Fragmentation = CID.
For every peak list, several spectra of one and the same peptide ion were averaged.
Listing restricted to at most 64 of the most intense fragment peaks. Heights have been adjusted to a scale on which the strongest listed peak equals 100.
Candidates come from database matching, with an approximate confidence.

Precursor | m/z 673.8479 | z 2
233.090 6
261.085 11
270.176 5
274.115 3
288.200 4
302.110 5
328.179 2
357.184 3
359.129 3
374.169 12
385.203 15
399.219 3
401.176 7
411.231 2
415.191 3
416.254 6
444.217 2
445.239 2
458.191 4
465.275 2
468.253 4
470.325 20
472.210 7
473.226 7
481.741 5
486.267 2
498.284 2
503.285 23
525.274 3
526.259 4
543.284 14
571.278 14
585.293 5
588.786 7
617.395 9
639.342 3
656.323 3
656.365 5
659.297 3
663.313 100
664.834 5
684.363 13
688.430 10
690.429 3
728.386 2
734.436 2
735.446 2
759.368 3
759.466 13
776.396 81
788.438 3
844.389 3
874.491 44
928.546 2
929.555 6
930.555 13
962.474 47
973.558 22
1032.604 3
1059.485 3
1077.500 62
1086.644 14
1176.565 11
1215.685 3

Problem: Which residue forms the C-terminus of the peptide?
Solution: That is arginine (R).

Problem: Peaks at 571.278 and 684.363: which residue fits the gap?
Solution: A difference of 113.085 is observed; it matches leucine or isoleucine (L/I), residue mass 113.084.

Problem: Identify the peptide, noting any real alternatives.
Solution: GLVDWLC(+57.02)SQLR (confidence 0.99)

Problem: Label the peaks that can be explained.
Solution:
y2 +LR	288.20
y3 +Q	416.25
y4 +S	503.29
y5 +C(+57.02)	663.31
y6 +L	776.40
y7 +W	962.47
y7^2	481.74
y8 +D	1077.50
y9 +V	1176.57
y9^2	588.79
b3 +GLV	270.18
b4 +D	385.20
b5 +W	571.28
b6 +L	684.36
b7 +C(+57.02)	844.39
b9 +SQ	1059.49
y6-NH3	759.37
y7-NH3^2	473.23
a5	543.28
a6	656.37
p-H2O^2	664.83
int. LC(+57.02)	274.12
int. DW	302.11
int. LVD	328.18
int. VDW	401.18
int. DWL	415.19

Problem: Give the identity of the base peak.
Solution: The ion observed at m/z 663.313 is y5. It represents the last 5 residues (CSQLR), charge 1+.